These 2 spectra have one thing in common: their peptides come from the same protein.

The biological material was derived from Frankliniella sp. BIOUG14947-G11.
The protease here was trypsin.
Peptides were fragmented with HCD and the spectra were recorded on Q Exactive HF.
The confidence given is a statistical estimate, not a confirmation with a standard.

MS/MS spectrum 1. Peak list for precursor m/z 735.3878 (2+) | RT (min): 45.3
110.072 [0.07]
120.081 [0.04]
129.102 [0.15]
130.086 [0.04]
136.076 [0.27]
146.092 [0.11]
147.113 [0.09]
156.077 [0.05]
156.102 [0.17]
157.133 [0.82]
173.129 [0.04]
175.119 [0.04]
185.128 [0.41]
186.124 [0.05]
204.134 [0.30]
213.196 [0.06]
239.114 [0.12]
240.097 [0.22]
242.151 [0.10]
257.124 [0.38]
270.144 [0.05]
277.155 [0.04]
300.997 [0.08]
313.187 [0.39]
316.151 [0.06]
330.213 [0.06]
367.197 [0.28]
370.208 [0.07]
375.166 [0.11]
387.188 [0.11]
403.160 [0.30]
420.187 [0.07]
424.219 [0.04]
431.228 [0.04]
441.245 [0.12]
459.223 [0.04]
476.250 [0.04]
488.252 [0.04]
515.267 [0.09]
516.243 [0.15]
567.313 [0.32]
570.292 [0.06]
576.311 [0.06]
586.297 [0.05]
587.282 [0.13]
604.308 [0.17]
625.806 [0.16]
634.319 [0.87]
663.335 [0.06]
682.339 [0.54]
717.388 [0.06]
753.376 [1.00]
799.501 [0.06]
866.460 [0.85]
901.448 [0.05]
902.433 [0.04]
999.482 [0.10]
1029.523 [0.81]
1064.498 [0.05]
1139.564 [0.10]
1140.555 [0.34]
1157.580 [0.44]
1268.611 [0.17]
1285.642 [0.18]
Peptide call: AIQQYLADK[Lactyl]YGK
Est. probability: 90%
Fragment annotation: [(147.11, "y1"), (204.13, "y2"), (367.20, "y3"), (567.31, "y4"), (682.34, "y5"), (753.38, "y6"), (866.46, "y7"), (1029.52, "y8"), (515.27, "y8^2"), (1157.58, "y9"), (1285.64, "y10"), (185.13, "b2"), (313.19, "b3"), (441.25, "b4"), (604.31, "b5"), (717.39, "b6"), (129.10, "y1-18"), (130.09, "y1-17"), (186.12, "y2-18"), (1139.56, "y9-18"), (1140.56, "y9-17"), (570.29, "y9-18^2"), (1268.61, "y10-17"), (634.32, "y10-18^2"), (424.22, "b4-17"), (586.30, "b5-18"), (587.28, "b5-17"), (157.13, "a2"), (576.31, "a5"), (242.15, "internal IQ"), (257.12, "internal QQ"), (277.16, "internal YL"), (316.15, "internal DK[Lactyl]"), (370.21, "internal IQQ"), (387.19, "internal ADK[Lactyl]"), (420.19, "internal QQY"), (476.25, "internal QYLA"), (136.08, "imm. Y")]

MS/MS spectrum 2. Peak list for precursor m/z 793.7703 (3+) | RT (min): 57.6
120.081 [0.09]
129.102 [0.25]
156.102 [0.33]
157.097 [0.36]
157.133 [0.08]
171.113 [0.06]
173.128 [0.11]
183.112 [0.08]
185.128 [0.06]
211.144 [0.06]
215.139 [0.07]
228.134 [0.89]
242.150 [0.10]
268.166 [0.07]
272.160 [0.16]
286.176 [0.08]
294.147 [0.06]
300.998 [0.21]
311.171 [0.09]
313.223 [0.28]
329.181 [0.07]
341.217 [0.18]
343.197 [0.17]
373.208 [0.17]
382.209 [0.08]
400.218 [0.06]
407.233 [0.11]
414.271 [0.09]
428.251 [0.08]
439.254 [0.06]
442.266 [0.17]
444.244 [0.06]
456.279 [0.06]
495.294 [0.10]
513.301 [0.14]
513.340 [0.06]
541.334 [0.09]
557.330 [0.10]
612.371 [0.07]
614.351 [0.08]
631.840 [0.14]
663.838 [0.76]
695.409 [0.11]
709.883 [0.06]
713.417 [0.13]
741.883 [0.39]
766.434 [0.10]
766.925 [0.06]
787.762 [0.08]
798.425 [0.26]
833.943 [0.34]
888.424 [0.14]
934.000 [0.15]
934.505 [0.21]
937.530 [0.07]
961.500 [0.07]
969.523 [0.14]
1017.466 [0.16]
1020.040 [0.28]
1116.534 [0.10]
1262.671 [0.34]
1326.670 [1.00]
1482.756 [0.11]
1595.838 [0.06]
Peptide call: GVALTAK[Lactyl]ALGVPLVEHQTDLM[Oxidation]K
Est. probability: 90%
Fragment annotation: [(294.15, "y2"), (407.23, "y3"), (888.42, "y7"), (1017.47, "y8"), (1116.53, "y9"), (1326.67, "y11"), (663.84, "y11^2"), (1482.76, "y13"), (741.88, "y13^2"), (1595.84, "y14"), (798.43, "y14^2"), (833.94, "y15^2"), (934.00, "y16^2"), (969.52, "y17^2"), (1020.04, "y18^2"), (157.10, "b2"), (228.13, "b3"), (341.22, "b4"), (442.27, "b5"), (513.30, "b6"), (713.42, "b7"), (1262.67, "y11-64"), (631.84, "y11-64^2"), (709.88, "y13-64^2"), (495.29, "b6-18"), (695.41, "b7-18"), (937.53, "b10-17"), (129.10, "a2"), (313.22, "a4"), (414.27, "a5"), (787.76, "precursor-18^3"), (157.13, "internal AL-28"), (171.11, "internal VA"), (185.13, "internal AL"), (211.14, "internal PL"), (215.14, "internal LT"), (242.15, "internal ALG"), (268.17, "internal ALT-18"), (272.16, "internal AK[Lactyl]"), (286.18, "internal ALT"), (343.20, "internal AK[Lactyl]A"), (373.21, "internal TAK[Lactyl]"), (439.25, "internal PLVE"), (444.24, "internal TAK[Lactyl]A"), (456.28, "internal AK[Lactyl]AL"), (934.51, "y16^2+i")]

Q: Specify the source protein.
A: Glutathione S-transferase 1 (LOC113202715, A0A9C6XVB2, Frankliniella occidentalis).

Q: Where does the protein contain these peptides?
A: GVALTAKALGVPLVEHQTDLMK (16-37), AIQQYLADKYGK (69-80).

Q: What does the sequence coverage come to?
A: Coverage = 34/216 residues = 16%.